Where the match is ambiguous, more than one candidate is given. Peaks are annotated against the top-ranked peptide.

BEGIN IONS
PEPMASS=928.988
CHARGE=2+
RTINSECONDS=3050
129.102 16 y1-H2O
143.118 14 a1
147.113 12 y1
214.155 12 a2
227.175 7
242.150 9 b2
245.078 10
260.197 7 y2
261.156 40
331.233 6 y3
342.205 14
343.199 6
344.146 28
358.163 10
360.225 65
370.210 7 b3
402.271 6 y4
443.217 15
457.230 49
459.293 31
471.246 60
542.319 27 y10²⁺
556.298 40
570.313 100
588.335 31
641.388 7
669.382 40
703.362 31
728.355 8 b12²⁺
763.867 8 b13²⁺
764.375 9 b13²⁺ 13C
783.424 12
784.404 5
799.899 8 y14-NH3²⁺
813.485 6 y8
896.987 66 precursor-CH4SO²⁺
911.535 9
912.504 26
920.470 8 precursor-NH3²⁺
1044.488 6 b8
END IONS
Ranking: {"[Carbamidomethyl]-LAQQM[Oxidation]ENRPSVQAALK": 0.70}

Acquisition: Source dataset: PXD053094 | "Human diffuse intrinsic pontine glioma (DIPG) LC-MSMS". The sample material stems from Homo sapiens. Conditions of this sample: material: anti-Flag immunoprecipitate from whole-cell lysate; extract: Flag affinity pull-down, SDS-PAGE gel bands. The digesting enzyme was trypsin. Spectra from Q Exactive HF, fragmentation method HCD.